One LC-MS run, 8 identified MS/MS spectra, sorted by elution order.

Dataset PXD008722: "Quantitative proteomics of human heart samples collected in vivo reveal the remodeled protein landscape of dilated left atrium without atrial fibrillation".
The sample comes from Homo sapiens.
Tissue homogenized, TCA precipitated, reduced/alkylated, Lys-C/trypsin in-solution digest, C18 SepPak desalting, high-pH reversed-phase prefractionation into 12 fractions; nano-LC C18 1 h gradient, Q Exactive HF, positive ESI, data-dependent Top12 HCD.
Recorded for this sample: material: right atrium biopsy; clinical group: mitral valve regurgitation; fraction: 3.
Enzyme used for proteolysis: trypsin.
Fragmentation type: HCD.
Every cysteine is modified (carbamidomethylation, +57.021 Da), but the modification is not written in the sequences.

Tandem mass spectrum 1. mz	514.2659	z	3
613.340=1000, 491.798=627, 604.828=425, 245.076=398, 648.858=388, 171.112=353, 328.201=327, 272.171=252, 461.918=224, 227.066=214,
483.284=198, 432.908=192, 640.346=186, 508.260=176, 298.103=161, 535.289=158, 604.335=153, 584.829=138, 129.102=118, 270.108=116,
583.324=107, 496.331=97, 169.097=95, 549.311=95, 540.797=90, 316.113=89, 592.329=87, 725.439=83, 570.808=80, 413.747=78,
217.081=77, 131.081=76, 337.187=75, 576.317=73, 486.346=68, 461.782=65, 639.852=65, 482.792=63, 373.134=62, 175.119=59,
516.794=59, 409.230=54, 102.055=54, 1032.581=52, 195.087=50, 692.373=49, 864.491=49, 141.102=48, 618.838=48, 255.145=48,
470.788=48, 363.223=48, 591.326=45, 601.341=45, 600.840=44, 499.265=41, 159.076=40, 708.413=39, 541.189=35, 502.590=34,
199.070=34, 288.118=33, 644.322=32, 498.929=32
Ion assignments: {"175.12": "y1 +R", "272.17": "y2 +P", "725.44": "y6", "363.22": "y6(2+)", "491.80": "y8(2+) +TR", "549.31": "y9(2+) +D", "584.83": "y10(2+) +A", "613.34": "y11(2+) +G", "409.23": "y11(3+)", "648.86": "y12(2+) +A", "432.91": "y12(3+)", "692.37": "y13(2+) +S", "461.92": "y13(3+)", "245.08": "b2 +[+27.9949]-ES", "316.11": "b3 +A", "373.13": "b4 +G", "255.15": "y2-17", "708.41": "y6-17", "482.79": "y8-18(2+)", "483.28": "y8-17(2+)", "540.80": "y9-17(2+)", "576.32": "y10-17(2+)", "604.34": "y11-18(2+)", "604.83": "y11-17(2+)", "639.85": "y12-18(2+)", "640.35": "y12-17(2+)", "227.07": "b2-18", "298.10": "b3-18", "541.19": "b6-18", "217.08": "a2", "288.12": "a3", "508.26": "p-18(3+)", "131.08": "int(SA-28)", "159.08": "int(SA)", "102.06": "imm(E)"}
Likeliest peptide: [+27.9949]-ESAGADTRPTVRPR
Conf.: fairly confident, 85%
Calculated mass: 1539.7754 Da
Explained intensity: 71%
Source protein: NADH dehydrogenase [ubiquinone] iron-sulfur protein 3, mitochondrial (NDUFS3, O75489)
Order taken from the database: T7-R8, P9-R12

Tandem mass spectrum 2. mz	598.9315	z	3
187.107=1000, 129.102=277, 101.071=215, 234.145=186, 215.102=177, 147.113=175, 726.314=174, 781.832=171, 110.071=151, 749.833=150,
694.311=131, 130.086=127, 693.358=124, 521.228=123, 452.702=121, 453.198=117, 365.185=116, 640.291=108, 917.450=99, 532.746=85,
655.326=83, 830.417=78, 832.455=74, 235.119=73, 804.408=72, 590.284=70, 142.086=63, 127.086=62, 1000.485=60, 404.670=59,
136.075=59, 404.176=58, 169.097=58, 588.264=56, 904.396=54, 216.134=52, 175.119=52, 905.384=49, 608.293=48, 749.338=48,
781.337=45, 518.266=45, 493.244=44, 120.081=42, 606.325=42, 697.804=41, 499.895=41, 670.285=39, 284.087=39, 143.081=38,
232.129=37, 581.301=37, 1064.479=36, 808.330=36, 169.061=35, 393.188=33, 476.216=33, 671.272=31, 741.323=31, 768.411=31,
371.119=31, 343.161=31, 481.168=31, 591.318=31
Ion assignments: {"147.11": "y1 +K", "234.15": "y2 +S", "365.19": "y3 +M", "493.24": "y4 +Q", "606.33": "y5 +L", "693.36": "y6 +S", "830.42": "y7 +H", "917.45": "y8 +S", "1064.48": "y9 +M[+15.9949]", "532.75": "y9(2+)", "640.29": "y11(2+) +SQ", "697.80": "y12(2+) +D", "726.31": "y13(2+) +G", "215.10": "b2 +DV", "343.16": "b3 +Q", "129.10": "y1-18", "130.09": "y1-17", "216.13": "y2-18", "476.22": "y4-17", "1000.49": "y9-64", "588.26": "y10-17(2+)", "608.29": "y11-64(2+)", "781.34": "y14-18(2+)", "781.83": "y14-17(2+)", "187.11": "a2", "101.07": "imm(Q)", "110.07": "imm(H)"}
Likeliest peptide: DVQGDSQM[+15.9949]SHSLQMSK selected as M+1
Conf.: confident, 99%
Calculated mass: 1792.7720 Da
Explained intensity: 63%
Source protein: Nebulin-related-anchoring protein (NRAP, Q86VF7)
Order taken from the database: D1-V2, S6-Q7

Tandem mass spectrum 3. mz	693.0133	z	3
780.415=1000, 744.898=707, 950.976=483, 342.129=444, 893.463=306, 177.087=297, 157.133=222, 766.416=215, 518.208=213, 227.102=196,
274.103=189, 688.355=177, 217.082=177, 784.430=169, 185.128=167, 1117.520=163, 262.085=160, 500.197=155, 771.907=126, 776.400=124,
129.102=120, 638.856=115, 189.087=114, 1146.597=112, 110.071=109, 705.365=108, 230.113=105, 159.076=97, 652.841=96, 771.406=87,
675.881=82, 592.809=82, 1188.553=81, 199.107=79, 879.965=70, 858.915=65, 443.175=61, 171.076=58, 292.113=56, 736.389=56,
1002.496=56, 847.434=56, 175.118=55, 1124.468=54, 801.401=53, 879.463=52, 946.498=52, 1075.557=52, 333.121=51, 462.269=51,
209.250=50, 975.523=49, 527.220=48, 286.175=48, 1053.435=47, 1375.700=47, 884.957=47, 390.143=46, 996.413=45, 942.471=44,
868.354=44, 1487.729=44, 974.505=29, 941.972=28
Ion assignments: {"177.09": "y2 +TG", "292.11": "y3 +D", "518.21": "y5 +PE", "185.13": "b2 +AI", "286.18": "b3 +T", "784.43": "b8", "638.86": "b13(2+)", "744.90": "b15(2+) +PD", "780.42": "b16(2+) +A", "893.46": "b18(2+) +PE", "950.98": "b19(2+) +D", "159.08": "y2-18", "274.10": "y3-18", "500.20": "y5-18", "766.42": "b8-18", "736.39": "b15-17(2+)", "771.41": "b16-18(2+)", "771.91": "b16-17(2+)", "884.96": "b18-17(2+)", "941.97": "b19-18(2+)", "942.47": "b19-17(2+)", "157.13": "a2", "189.09": "int(DT-28)", "199.11": "int(PE-28)", "217.08": "int(DT)", "227.10": "int(PE)", "230.11": "int(TQ)", "342.13": "int(PED)", "443.18": "int(PEDT)"}
Likeliest peptide: AITQGNKAPARPAPDAPEDTG
Conf.: fairly confident, 90%
Calculated mass: 2076.0236 Da
Explained intensity: 70%
Source protein: Myosin-binding protein C, cardiac-type (MYBPC3, Q14896)
Order taken from the database: A1-I2, Q4-A8, P9-A13, P14-D15, P17-E18, T20-G21

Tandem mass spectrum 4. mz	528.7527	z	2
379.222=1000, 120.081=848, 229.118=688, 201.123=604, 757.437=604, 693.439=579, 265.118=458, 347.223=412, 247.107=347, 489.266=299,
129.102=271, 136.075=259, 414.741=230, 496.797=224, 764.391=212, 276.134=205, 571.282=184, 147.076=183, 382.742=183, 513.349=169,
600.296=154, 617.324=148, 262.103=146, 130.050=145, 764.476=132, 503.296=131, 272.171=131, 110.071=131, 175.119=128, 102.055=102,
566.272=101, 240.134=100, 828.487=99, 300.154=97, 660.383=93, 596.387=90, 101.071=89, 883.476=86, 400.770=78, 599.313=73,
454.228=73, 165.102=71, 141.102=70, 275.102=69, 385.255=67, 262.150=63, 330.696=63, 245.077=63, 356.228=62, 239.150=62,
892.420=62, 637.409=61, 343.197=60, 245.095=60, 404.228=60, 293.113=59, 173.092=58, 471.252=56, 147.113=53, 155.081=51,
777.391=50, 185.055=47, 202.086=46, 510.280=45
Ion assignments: {"147.08": "y1 +Q", "262.10": "y2 +N[+0.9840]", "489.27": "y4 +KV", "617.32": "y5 +Q", "764.39": "y6 +F", "293.11": "b2 +EY", "130.05": "y1-17", "245.08": "y2-17", "471.25": "y4-18", "600.30": "y5-17", "275.10": "b2-18", "777.39": "b6-18", "892.42": "b7-18", "102.06": "a1", "265.12": "a2", "343.20": "int(KVN[+0.9840])", "356.23": "int(QKV)", "404.23": "int(FQK)", "503.30": "int(FQKV)", "101.07": "imm(Q)", "120.08": "imm(F)", "136.08": "imm(Y)"}
Likeliest peptide: EYFQKVN[+0.9840]Q
Conf.: fairly confident, 95%
Calculated mass: 1055.4924 Da
Explained intensity: 32%
Source protein: Thioredoxin-dependent peroxide reductase, mitochondrial (PRDX3, P30048)
Order taken from the database: E1-Y2, K5-V6

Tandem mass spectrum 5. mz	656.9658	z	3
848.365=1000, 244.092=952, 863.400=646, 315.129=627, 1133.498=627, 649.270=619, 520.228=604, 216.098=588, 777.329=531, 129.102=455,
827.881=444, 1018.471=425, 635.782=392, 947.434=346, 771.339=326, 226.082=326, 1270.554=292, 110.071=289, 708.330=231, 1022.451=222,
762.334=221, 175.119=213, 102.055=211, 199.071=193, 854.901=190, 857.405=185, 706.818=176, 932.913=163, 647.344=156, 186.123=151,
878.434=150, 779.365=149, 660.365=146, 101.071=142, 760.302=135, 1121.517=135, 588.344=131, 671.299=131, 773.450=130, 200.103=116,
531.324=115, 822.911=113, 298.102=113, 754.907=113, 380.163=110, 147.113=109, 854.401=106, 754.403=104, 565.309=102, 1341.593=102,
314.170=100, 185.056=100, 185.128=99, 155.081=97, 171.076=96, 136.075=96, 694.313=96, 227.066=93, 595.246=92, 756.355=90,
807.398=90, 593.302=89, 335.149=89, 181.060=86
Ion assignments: {"175.12": "y1 +R", "335.15": "y2 +C", "520.23": "y4 +GQ", "649.27": "y5 +E", "777.33": "y6 +Q", "848.37": "y7 +A", "947.43": "y8 +V", "1018.47": "y9 +A", "1133.50": "y10 +D", "1270.55": "y11 +H", "635.78": "y11(2+)", "1341.59": "y12 +A", "671.30": "y12(2+)", "706.82": "y13(2+) +A", "771.34": "y14(2+) +Q[+0.9840]", "827.88": "y15(2+) +I", "863.40": "y16(2+) +A", "244.09": "b2 +NE", "315.13": "b3 +A", "1022.45": "b10", "1121.52": "b11 +V", "760.30": "y6-17", "380.16": "y6-18(2+)", "762.33": "y14-18(2+)", "854.40": "y16-18(2+)", "226.08": "b2-18", "227.07": "b2-17", "298.10": "b3-17", "216.10": "a2", "185.13": "int(AI)", "200.10": "int(AQ)", "314.17": "int(EAI)", "101.07": "imm(Q)", "102.06": "imm(E)", "110.07": "imm(H)", "854.90": "y16-18(2+)+i"}
Likeliest peptide: NEAIQ[+0.9840]AAHDAVAQEGQCR
Conf.: confident, 99%
Calculated mass: 1967.8756 Da
Explained intensity: 75%
Source protein: Ubiquitin carboxyl-terminal hydrolase isozyme L1 (UCHL1, P09936)
Order taken from the database: N1-E2, G15-Q16

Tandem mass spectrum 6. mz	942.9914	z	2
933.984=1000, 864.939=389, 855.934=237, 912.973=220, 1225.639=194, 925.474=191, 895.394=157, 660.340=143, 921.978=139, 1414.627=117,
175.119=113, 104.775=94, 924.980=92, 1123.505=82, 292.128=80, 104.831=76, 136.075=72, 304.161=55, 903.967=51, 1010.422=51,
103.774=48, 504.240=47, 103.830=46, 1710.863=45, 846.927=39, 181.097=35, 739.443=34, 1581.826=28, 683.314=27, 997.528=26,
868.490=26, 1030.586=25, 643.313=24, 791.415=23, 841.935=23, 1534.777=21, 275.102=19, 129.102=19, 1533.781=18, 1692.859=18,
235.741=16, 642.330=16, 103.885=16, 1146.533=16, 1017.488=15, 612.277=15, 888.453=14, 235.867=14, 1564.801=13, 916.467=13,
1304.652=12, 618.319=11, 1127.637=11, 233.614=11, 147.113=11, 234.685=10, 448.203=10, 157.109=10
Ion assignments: {"175.12": "y1 +R", "304.16": "y2 +E", "504.24": "y4 +AQ[+0.9840]", "660.34": "y5 +R", "888.45": "y7 +LD", "1017.49": "y8 +E", "1146.53": "y9 +E", "864.94": "y14(2+)", "739.44": "b6", "868.49": "b7 +E", "997.53": "b8 +E", "1225.64": "b10 +LD", "1581.83": "b13 +RAQ[+0.9840]", "791.42": "b13(2+)", "1710.86": "b14 +E", "855.93": "b14(2+)", "157.11": "y1-18", "642.33": "y5-18", "643.31": "y5-17", "1564.80": "b13-17", "1692.86": "b14-18", "846.93": "b14-18(2+)", "933.98": "p-18(2+)"}
Likeliest peptide: RIQLVEEELDRAQ[+0.9840]ER
Conf.: confident, 98%
Calculated mass: 1883.9701 Da
Explained intensity: 58%
Order taken from the database: I2-E6, L9-D10, A12-Q13

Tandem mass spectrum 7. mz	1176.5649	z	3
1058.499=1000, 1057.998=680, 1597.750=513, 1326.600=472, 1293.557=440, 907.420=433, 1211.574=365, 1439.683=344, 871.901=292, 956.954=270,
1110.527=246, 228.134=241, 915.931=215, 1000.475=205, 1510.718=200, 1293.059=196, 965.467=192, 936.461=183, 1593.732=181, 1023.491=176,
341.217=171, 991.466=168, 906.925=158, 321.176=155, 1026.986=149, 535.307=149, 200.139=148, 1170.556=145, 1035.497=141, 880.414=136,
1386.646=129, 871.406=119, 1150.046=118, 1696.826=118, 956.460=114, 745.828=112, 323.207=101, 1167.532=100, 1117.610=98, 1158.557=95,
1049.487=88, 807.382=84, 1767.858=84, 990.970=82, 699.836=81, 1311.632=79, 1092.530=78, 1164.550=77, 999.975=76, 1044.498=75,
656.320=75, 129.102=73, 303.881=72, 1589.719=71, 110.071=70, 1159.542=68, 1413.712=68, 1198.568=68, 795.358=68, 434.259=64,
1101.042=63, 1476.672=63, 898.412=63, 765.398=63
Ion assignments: {"321.18": "y3 +SSK", "434.26": "y4 +L", "535.31": "y5 +T", "765.40": "y7 +TE", "936.46": "y9 +GN", "1023.49": "y10 +S", "1110.53": "y11 +S", "1211.57": "y12 +T", "1326.60": "y13 +D", "1439.68": "y14 +L", "1510.72": "y15 +A", "1597.75": "y16 +S", "1696.83": "y17 +V", "1767.86": "y18 +A", "1476.67": "y29(2+)", "1593.73": "y31(2+) +PH", "228.13": "b2 +QV", "341.22": "b3 +L", "880.41": "b16(2+)", "915.93": "b17(2+) +A", "965.47": "b18(2+) +V", "1044.50": "b20(2+) +SA", "1101.04": "b21(2+) +L", "1158.56": "b22(2+) +D", "129.10": "y1-18", "323.21": "b3-18", "1311.63": "b12-17", "656.32": "b12-17(2+)", "699.84": "b13-17(2+)", "807.38": "b15-17(2+)", "871.41": "b16-18(2+)", "871.90": "b16-17(2+)", "906.93": "b17-18(2+)", "907.42": "b17-17(2+)", "956.46": "b18-18(2+)", "956.95": "b18-17(2+)", "999.98": "b19-18(2+)", "1000.48": "b19-17(2+)", "1035.50": "b20-18(2+)", "1150.05": "b22-17(2+)", "200.14": "a2", "1170.56": "p-17(3+)", "110.07": "imm(H)"}
Likeliest peptide: QVLPHSAEESHLSSQEAVSALDTSSGNTETLSSK selected as M+1
Conf.: confident, 99%
Calculated mass: 3525.6707 Da
Explained intensity: 65%
Source protein: Cardiomyopathy-associated protein 5 (CMYA5, Q8N3K9)
Order taken from the database: Q1-V2, P4-H5, S6-E16, G26-N27, T28-E29, S32-K34

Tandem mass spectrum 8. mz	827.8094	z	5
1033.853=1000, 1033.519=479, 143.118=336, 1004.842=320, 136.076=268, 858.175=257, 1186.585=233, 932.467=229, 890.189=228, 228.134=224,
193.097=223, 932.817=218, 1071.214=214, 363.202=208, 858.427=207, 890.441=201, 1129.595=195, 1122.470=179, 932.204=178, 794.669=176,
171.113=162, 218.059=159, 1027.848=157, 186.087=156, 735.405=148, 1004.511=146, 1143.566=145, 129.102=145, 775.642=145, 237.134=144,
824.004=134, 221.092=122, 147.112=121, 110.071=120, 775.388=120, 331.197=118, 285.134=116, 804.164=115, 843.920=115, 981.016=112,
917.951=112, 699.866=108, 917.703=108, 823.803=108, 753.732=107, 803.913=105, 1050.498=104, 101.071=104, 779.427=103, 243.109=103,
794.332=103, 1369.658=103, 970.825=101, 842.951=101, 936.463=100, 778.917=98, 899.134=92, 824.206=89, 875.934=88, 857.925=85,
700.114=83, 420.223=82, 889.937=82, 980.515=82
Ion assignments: {"147.11": "y1 +K", "331.20": "y3 +PS", "735.41": "y14(2+)", "778.92": "y15(2+) +S", "842.95": "y16(2+) +Q", "980.52": "y18(2+) +FQ", "1129.60": "y21(2+) +GLQ", "970.83": "y27(3+)", "1004.51": "y28(3+) +T", "1033.52": "y29(3+) +S", "1071.21": "y30(3+) +L", "1143.57": "y32(3+) +GC", "171.11": "b2 +GI", "228.13": "b3 +G", "129.10": "y1-18", "143.12": "a2", "823.80": "p-17(5+)", "186.09": "int(GAG)", "243.11": "int(GQG)", "101.07": "imm(Q)", "110.07": "imm(H)", "136.08": "imm(Y)", "824.00": "p-17(5+)+i", "824.21": "p-17(5+)+2i", "981.02": "y18(2+)+i", "1004.84": "y28(3+)+i", "1033.85": "y29(3+)+i"}
Likeliest peptide: GIGYGQGAGCLSTDTGEHLGLQFQQSPKPARSVTTSNPSK selected as M+3
Conf.: fairly confident, 90%
Calculated mass: 4131.0080 Da
Explained intensity: 50%
Source protein: Cysteine and glycine-rich protein 3 (CSRP3, P50461)
Order taken from the database: G1-I2, Y4-A8, G9-C10, D14-L19, G20-Q22, F23-Q24, P27-N37, P38-S39